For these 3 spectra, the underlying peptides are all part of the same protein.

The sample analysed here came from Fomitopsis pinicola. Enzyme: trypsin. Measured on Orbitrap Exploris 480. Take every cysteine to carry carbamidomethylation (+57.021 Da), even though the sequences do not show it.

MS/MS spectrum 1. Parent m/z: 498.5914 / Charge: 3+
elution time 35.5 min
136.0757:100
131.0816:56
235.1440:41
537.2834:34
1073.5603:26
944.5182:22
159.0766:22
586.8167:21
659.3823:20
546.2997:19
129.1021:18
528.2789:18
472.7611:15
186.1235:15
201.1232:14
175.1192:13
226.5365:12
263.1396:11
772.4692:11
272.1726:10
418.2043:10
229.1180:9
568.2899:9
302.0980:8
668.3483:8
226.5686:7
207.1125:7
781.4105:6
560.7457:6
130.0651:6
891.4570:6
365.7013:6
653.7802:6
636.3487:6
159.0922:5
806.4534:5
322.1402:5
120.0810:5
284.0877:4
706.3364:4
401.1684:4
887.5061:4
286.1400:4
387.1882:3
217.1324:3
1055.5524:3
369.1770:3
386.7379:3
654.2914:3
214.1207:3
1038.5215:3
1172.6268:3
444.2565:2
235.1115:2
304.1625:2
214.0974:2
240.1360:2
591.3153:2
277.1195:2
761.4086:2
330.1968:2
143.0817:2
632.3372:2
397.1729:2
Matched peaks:
| m/z | ion |
|---|---|
| 131.08 | a(2) |
| 136.08 | Y immonium |
| 159.08 | b(2) |
| 175.12 | y(1) |
| 201.12 | int(VE-CO) |
| 229.12 | int(VE) |
| 235.14 | int(YV-CO) |
| 263.14 | int(YV) |
| 284.09 | int(EGD-H2O) |
| 286.14 | int(VEG) |
| 302.10 | int(EGD) |
| 304.16 | y(2) |
| 322.14 | b(3) |
| 330.20 | y(5)++ |
| 386.74 | y(6)++ |
| 401.17 | int(VEGD) |
| 418.20 | y(3) |
| 472.76 | y(8)++ |
| 537.28 | y(9)++ |
| 546.30 | y(4) |
| 586.82 | y(10)++ |
| 659.38 | y(5) |
| 668.35 | y(11)++ |
| 772.47 | y(6) |
| 944.52 | y(8) |
| 1055.55 | y(9)-H2O |
| 1073.56 | y(9) |
| 1172.63 | y(10) |
Candidate peptides:
  SAYVEGDILKNER (0.99)

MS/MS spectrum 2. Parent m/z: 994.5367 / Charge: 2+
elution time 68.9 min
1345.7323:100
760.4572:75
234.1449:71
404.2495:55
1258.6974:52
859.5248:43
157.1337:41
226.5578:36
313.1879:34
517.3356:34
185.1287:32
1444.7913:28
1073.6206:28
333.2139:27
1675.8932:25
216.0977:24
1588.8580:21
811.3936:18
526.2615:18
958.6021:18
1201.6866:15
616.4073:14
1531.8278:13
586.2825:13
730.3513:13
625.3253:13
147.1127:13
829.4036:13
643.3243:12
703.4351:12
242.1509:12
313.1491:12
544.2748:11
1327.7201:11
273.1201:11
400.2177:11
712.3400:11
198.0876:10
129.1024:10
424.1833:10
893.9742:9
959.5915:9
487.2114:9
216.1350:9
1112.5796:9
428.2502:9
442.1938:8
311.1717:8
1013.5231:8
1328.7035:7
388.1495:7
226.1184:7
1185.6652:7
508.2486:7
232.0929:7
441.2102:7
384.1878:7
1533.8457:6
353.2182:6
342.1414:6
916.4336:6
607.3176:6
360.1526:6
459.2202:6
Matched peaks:
| m/z | ion |
|---|---|
| 129.10 | y(1)-H2O |
| 147.11 | y(1) |
| 157.13 | a(2) |
| 185.13 | b(2) |
| 198.09 | int(QS-H2O) |
| 216.10 | int(QS) |
| 216.14 | y(2)-H2O |
| 232.09 | int(SGS) |
| 234.14 | y(2) |
| 242.15 | int(LQ) |
| 273.12 | int(QSG) |
| 313.19 | b(3) |
| 333.21 | y(3) |
| 360.15 | int(QSGS) |
| 388.15 | int(SGQD) |
| 400.22 | b(4) |
| 404.25 | y(4) |
| 517.34 | y(5) |
| 526.26 | b(6)-H2O |
| 544.27 | b(6) |
| 616.41 | y(6) |
| 625.33 | b(7)-H2O |
| 703.44 | y(7) |
| 760.46 | y(8) |
| 859.52 | y(9) |
| 893.97 | y(19)-NH3++ |
| 958.60 | y(10) |
| 1073.62 | y(11) |
| 1201.69 | y(12) |
| 1258.70 | y(13) |
| 1327.72 | y(14)-H2O |
| 1328.70 | y(14)-NH3 |
| 1345.73 | y(14) |
| 1444.79 | y(15) |
| 1531.83 | y(16) |
| 1588.86 | y(17) |
| 1675.89 | y(18) |
Candidate peptides:
  ALQSGSVSGQDVVGSVIAVSK (0.99)

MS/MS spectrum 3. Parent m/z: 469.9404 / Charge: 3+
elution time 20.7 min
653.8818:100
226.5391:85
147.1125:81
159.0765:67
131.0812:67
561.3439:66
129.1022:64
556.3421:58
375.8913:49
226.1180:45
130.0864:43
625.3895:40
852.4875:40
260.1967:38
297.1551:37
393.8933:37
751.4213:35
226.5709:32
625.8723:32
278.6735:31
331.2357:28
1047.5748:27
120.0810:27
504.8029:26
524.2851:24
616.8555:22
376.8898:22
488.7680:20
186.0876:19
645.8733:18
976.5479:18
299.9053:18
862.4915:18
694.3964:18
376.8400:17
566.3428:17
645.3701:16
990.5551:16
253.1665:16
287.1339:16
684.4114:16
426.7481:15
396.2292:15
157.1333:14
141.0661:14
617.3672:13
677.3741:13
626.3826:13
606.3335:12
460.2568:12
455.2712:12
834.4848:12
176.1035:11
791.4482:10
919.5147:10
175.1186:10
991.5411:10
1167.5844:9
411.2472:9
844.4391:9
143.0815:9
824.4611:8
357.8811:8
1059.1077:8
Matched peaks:
| m/z | ion |
|---|---|
| 129.10 | y(1)-H2O |
| 130.09 | y(1)-NH3 |
| 131.08 | a(2) |
| 141.07 | b(2)-H2O |
| 147.11 | y(1) |
| 159.08 | b(2) |
| 186.09 | int(GQ) |
| 226.12 | int(PQ) |
| 260.20 | y(2) |
| 278.67 | y(5)++ |
| 287.13 | b(3) |
| 297.16 | int(APQ) |
| 331.24 | y(3) |
| 426.75 | y(9)++ |
| 455.27 | int(GQLR) |
| 504.80 | y(10)++ |
| 556.34 | y(5) |
| 561.34 | y(11)++ |
| 616.86 | y(12)-NH3++ |
| 645.37 | y(13)-NH3++ |
| 645.87 | y(13)-NH3++ M+1 |
| 653.88 | y(13)++ |
| 684.41 | y(7) |
| 852.49 | y(9) |
Candidate peptides:
  TGQLRPAGAPQAIK (0.99)

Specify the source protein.
Dihydroxyacetone kinase (FOMPIDRAFT_1023465, S8FHL0, Fomitopsis schrenkii).

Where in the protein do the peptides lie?
TGQLRPAGAPQAIK (371-384), ALQSGSVSGQDVVGSVIAVSK (437-457), SAYVEGDILKNER (564-576).

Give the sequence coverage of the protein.
Covered residues: 48/596 (8%).